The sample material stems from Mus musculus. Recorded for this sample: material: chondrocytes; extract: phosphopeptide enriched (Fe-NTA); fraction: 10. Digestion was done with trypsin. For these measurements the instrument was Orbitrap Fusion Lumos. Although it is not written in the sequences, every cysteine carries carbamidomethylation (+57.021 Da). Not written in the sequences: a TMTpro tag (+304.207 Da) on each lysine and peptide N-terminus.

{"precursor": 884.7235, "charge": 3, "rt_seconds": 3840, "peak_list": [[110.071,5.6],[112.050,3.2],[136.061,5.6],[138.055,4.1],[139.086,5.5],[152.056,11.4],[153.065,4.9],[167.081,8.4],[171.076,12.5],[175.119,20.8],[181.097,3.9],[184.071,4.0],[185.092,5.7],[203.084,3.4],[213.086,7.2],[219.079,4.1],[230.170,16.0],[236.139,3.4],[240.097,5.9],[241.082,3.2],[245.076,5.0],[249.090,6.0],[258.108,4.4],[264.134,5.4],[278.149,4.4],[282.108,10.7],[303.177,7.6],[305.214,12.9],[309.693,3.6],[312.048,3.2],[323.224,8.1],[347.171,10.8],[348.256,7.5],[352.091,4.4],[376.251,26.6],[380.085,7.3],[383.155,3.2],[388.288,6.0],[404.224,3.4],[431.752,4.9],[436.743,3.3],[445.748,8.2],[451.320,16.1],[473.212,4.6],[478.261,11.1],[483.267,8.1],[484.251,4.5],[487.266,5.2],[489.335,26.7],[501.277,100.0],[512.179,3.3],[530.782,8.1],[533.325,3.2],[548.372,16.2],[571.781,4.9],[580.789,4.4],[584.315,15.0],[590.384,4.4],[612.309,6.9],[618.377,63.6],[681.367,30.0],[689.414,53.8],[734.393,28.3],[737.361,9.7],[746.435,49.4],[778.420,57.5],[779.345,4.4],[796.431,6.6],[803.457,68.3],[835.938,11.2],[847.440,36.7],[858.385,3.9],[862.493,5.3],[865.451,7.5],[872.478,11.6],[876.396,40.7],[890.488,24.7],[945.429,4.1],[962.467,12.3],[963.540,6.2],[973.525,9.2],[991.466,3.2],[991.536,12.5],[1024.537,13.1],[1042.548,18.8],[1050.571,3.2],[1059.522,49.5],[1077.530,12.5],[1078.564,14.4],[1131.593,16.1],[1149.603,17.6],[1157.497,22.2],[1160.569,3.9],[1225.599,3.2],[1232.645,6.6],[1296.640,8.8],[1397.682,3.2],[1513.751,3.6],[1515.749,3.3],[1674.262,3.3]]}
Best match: ALEAGGSTSAM[+15.9949]TPDS[+79.9663]PPT[+79.9663]PTQR
ID confidence: 0.75
Other contenders: ALEAGGSTSAM[+15.9949]T[+79.9663]PDSPPT[+79.9663]PTQR, probability 0.25
Positional isomers that this scan does not fully resolve.
Fragment ions under the best match: 175.119 = y1, 185.092 = internal PD-CO, 213.086 = internal PD, 219.079 = internal AM[+15.9949], 240.097 = internal EAG-H2O, 249.090 = internal M[+15.9949]T, 258.108 = internal EAG, 303.177 = y2, 305.214 = tag ion, 348.256 = a1, 376.251 = b1, 380.085 = internal PDS[+79.9663], 404.224 = y3, 473.212 = y8-H3PO4²⁺, 483.267 = y4-H2O, 484.251 = y4-NH3, 489.335 = b2, 501.277 = y4, 584.315 = y5-H3PO4, 590.384 = a3, 618.377 = b3, 681.367 = y6-H3PO4, 689.414 = b4, 746.435 = b5, 778.420 = y7-H3PO4, 779.345 = y6, 803.457 = b6, 858.385 = y7-H2O, 862.493 = a7, 872.478 = b7-H2O, 876.396 = y7, 890.488 = b7, 963.540 = a8, 973.525 = b8-H2O, 991.536 = b8, 1050.571 = a9, 1078.564 = b9, 1131.593 = b10-H2O, 1149.603 = b10, 1157.497 = y10-H3PO4, 1232.645 = b11-CH4SO, 1296.640 = b11, 1397.682 = b12